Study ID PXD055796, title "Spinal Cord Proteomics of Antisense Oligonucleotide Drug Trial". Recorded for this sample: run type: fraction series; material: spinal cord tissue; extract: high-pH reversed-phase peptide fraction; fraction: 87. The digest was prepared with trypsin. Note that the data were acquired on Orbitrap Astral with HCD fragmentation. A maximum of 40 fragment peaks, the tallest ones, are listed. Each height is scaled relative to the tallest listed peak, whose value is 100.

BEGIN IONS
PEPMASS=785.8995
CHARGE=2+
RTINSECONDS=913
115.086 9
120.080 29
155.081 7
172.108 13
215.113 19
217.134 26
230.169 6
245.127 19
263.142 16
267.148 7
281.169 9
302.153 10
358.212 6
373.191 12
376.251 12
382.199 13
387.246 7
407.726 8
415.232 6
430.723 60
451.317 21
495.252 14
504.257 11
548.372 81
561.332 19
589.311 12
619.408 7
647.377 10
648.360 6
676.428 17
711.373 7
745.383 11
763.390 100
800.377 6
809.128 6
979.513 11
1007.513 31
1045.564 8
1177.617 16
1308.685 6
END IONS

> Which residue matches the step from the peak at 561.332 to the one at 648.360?
Observed difference: 87.028. Matching residue: serine (S). Residue mass: 87.032.

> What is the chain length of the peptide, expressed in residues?
Length: 12 residues.

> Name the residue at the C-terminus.
Methionine (M).

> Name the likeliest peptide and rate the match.
  (tmtpro)-AGQSDPFLGMIM: high, 99%

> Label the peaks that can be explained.
y2	263.142
b1	376.251
b3	561.332
b4	648.360
b5	763.390
b7	1007.513
b9	1177.617
b5-H2O	745.383
a7	979.513
internal LGM	302.153
internal PFL	358.212
internal PFLG	415.232
F immonium	120.080